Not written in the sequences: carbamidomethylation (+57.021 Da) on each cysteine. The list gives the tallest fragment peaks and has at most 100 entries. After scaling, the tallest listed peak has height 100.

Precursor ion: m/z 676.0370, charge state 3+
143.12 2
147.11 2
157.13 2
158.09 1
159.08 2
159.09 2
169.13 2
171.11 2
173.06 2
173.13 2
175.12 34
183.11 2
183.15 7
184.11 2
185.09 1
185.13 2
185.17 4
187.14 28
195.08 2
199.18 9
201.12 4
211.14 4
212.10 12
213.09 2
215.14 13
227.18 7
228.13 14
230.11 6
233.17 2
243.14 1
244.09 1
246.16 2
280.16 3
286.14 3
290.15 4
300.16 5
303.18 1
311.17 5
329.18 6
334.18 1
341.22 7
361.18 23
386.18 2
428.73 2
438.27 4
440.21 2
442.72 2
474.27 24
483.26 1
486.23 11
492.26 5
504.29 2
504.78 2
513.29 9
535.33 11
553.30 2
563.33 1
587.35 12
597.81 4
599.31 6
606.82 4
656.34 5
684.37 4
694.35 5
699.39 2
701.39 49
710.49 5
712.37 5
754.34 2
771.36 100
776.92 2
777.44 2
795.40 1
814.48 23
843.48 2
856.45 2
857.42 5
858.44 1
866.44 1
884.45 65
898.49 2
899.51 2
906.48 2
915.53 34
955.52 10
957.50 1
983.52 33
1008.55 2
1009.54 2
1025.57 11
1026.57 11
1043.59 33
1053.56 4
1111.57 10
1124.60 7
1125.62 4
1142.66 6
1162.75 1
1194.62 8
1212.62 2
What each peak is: 175.12 is y1+ +R | 290.15 is y2+ +D | 361.18 is y3+ +A | 474.27 is y4+ +I | 587.35 is y5+ +L | 701.39 is y6+ +N | 814.48 is y7+ +I | 915.53 is y8+ +T | 1043.59 is y9+ +Q | 1142.66 is y10+ +V | 486.23 is b4+ | 599.31 is b5+ +I | 300.16 is b5++ | 656.34 is b6+ +G | 771.36 is b7+ +D | 386.18 is b7++ | 884.45 is b8+ +I | 442.72 is b8++ | 983.52 is b9+ +V | 492.26 is b9++ | 1111.57 is b10+ +Q | 1212.62 is b11+ +T | 606.82 is b11++ | 776.92 is b14++ +INL | 158.09 is y1-NH3+ | 684.37 is y6-NH3+ | 898.49 is y8-NH3+ | 1025.57 is y9-H2O+ | 1026.57 is y9-NH3+ | 513.29 is y9-H2O++ | 1125.62 is y10-NH3+ | 754.34 is b7-NH3+ | 866.44 is b8-H2O+ | 483.26 is b9-H2O++ | 1194.62 is b11-H2O+ | 597.81 is b11-H2O++ | 856.45 is a8+ | 955.52 is a9+ | 143.12 is internal IG-CO | 157.13 is internal IA-CO | 171.11 is internal IG | 173.06 is internal GD | 185.13 is internal IA | 199.18 is internal LI-CO | 212.10 is internal QT-H2O | 227.18 is internal LI | 228.13 is internal VQ | 230.11 is internal QT | 243.14 is internal EI | 286.14 is internal IGD | 311.17 is internal VQT-H2O | 329.18 is internal VQT
Likeliest peptide: RAEEIGDIVQTINLIADR
How sure: 50%
Other candidates: RAEEIGDIVQTINLLADR (50%)
Likely co-fragmented peptide: TLEPLYDAIINHIPPPPK (3+, m/z 676.71): 147.11 is y1+ | 215.14 is b2+ | 341.22 is y3+ | 438.27 is y4+ | 535.33 is y5+ | 899.51 is y8+

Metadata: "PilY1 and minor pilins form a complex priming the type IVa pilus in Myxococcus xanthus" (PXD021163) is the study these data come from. Sample organism: Myxococcus xanthus DK 1622. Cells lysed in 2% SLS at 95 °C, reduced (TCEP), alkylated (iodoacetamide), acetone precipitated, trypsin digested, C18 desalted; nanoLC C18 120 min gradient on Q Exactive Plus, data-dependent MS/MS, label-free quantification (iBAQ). The sample: strain: DK1622 derivative. enzyme=trypsin.